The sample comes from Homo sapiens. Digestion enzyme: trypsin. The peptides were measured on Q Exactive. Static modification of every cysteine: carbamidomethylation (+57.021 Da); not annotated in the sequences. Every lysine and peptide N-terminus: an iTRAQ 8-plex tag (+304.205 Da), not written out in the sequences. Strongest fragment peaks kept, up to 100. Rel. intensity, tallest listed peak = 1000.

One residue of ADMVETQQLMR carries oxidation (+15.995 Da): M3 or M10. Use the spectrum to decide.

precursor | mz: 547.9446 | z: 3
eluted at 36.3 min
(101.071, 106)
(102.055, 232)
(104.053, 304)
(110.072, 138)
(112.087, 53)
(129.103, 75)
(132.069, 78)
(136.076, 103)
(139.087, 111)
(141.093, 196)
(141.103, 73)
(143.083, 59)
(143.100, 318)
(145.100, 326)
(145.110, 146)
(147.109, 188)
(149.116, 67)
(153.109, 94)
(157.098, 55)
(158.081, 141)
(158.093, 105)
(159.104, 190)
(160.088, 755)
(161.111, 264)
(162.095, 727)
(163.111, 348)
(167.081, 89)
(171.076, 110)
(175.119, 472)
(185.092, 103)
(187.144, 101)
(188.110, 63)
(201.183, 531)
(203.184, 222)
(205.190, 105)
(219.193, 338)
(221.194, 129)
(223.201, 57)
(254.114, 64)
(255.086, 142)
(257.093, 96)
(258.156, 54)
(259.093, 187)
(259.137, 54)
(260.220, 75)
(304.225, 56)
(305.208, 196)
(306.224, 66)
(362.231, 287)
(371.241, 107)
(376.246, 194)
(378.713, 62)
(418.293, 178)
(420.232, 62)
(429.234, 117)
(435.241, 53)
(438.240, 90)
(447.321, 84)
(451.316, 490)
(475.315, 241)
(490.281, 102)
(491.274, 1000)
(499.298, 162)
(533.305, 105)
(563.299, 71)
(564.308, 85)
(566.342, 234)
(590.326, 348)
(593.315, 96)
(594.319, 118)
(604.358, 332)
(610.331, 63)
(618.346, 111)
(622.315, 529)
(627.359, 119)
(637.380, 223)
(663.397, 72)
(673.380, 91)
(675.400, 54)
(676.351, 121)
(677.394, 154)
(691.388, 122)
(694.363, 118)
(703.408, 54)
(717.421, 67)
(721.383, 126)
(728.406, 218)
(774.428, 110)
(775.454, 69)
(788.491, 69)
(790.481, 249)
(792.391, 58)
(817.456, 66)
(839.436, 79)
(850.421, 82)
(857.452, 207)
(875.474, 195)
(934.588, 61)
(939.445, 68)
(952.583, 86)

What is seen for b3 at 622.315, b4 at 721.383 and b5 at 850.421 fits M10 and does not fit M3. Modified at M10: ADMVETQQLM(ox)R.

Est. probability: 99%
Peak labels: 101.071 (imm Q), 102.055 (imm E), 104.053 (imm M), 112.087 (imm R-NH3), 158.093 (y1-NH3), 175.119 (y1), 258.156 (y2-CH4SO), 371.241 (y3-CH4SO), 376.246 (b1), 435.241 (y3), 491.274 (b2), 499.298 (y4-CH4SO), 563.299 (y4), 594.319 (a3), 622.315 (b3), 627.359 (y5-CH4SO), 721.383 (b4), 728.406 (y6-CH4SO), 792.391 (y6), 850.421 (b5)
Probable co-eluting peptide: SGSGTMNLGGSLTR (3+), giving 533.305 (y5), 590.326 (y6), 593.315 (b4), 694.363 (b5), 703.408 (y7), 939.445 (b7)